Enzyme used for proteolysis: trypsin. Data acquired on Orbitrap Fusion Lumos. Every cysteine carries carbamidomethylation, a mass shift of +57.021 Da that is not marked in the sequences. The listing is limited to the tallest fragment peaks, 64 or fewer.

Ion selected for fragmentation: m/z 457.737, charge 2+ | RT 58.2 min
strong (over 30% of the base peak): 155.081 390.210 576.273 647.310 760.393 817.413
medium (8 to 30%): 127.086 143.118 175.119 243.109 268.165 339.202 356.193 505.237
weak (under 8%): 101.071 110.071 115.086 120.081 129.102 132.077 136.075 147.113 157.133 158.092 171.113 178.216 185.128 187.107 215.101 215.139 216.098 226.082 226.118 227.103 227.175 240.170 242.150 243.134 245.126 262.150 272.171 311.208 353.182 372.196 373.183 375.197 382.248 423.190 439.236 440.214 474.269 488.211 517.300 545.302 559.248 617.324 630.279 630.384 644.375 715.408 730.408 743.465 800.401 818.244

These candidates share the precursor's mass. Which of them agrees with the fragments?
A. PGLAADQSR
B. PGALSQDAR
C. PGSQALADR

Answer: A

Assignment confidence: secure, 99%
Peaks accounted for: y1+ (175.119); y2+ (262.150); y3+ (390.210); y4+ (505.237); y5+ (576.273); y6+ (647.310); y7+ (760.393); y8+ (817.413); b2+ (155.081); b3+ (268.165); b4+ (339.202); y1-NH3+ (158.092); y2-NH3+ (245.126); y3-H2O+ (372.196); y3-NH3+ (373.183); y4-NH3+ (488.211); y5-NH3+ (559.248); y6-NH3+ (630.279); a2+ (127.086); a3+ (240.170); a4+ (311.208); internal-GL-CO (143.118); internal-LA-CO (157.133); internal-GL (171.113); internal-LA (185.128); internal-QS (216.098); internal-GLA (242.150); immonium Q (101.071)